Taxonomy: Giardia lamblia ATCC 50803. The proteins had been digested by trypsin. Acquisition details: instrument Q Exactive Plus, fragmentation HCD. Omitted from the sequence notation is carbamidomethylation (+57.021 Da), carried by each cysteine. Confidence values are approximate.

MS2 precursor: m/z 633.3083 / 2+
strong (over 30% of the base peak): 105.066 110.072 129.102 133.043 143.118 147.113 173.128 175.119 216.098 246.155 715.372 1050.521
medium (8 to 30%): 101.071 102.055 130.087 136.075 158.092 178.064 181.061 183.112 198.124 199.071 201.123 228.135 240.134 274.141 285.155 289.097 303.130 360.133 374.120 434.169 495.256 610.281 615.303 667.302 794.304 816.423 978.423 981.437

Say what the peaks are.
immonium Q = 101.071, y1-H2O = 129.102, y1-NH3 = 130.087, y1 = 147.113, b2-NH3 = 199.071, b2 = 216.098, b3 = 303.130, y6 = 715.372, y7 = 816.423, y9 = 1050.521

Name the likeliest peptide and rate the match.
1. SQSFTPTQQNK | 99%

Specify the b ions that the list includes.
b2 and b3.

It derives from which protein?
Uncharacterized protein (GL50803_0023447, A8BK19, Giardia intestinalis), residues 1381 to 1391.

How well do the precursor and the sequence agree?
The theoretical m/z is 633.3097, which gives an error of -2.2 ppm.

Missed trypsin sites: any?
No missed cleavages.